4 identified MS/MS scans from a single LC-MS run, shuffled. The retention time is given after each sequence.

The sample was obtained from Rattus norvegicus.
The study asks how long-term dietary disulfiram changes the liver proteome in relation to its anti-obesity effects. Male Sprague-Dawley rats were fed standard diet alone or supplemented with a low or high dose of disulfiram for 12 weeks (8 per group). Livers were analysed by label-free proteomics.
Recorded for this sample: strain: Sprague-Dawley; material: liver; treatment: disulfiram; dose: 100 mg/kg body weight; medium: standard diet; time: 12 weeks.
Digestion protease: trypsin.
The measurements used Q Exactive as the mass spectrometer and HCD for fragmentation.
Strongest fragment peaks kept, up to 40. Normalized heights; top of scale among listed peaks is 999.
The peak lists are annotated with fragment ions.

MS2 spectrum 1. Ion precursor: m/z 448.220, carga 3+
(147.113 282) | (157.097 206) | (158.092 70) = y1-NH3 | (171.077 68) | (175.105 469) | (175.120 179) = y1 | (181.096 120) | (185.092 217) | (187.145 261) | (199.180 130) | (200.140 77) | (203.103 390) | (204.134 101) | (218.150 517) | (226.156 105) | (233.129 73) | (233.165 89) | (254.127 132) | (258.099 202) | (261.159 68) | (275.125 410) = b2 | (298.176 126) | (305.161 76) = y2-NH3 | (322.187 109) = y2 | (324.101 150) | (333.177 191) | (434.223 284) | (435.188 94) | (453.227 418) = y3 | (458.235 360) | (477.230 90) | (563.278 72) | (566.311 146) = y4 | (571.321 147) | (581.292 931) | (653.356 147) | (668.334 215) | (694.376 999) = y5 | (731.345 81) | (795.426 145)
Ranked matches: {"HHPYNQIMFR": "99%"}
tR = 54.2 min

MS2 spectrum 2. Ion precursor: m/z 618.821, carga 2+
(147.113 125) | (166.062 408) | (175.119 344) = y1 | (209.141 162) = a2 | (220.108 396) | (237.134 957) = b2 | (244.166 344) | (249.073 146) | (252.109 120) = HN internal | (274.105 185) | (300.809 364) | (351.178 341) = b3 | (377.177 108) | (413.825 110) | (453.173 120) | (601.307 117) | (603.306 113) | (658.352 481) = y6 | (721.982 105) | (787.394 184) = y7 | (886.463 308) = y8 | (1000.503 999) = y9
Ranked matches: {"VHNVEPVESAR": "99%"}
tR = 32.8 min

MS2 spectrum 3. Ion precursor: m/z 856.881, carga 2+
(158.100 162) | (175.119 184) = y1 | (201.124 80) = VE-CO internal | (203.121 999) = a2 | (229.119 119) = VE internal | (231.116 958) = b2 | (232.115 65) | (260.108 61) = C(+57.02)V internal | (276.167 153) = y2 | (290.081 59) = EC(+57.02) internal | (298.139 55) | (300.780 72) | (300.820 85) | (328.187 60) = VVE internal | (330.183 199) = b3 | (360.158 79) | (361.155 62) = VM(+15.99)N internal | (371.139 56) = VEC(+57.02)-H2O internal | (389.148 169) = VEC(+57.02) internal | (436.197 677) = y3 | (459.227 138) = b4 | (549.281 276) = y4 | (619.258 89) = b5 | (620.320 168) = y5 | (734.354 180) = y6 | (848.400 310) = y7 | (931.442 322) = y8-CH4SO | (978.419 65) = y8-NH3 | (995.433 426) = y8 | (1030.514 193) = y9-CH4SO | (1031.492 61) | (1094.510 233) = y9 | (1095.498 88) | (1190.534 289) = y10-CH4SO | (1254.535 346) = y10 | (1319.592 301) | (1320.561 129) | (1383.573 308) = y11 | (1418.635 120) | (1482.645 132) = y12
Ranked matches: {"MVVEC(+57.02)VM(+15.99)NNAIC(+57.02)TR": "99%"}
tR = 75.4 min

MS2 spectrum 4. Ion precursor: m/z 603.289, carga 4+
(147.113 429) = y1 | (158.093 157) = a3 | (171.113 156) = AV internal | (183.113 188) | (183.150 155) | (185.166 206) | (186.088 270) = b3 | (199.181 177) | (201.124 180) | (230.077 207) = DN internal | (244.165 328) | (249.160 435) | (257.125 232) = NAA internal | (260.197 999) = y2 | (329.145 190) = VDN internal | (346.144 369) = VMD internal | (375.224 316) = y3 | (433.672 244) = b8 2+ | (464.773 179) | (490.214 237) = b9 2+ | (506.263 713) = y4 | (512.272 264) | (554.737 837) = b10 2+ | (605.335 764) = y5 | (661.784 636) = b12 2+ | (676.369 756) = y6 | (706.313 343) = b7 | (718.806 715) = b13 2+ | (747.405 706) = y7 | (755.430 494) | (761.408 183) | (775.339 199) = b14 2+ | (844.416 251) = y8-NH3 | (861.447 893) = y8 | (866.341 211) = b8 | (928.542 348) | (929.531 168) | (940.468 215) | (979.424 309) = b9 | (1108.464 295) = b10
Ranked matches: {"AGGM(+15.99)HHVC(+57.02)IEVDNINAAVMDLK": "99%"}
tR = 104.6 min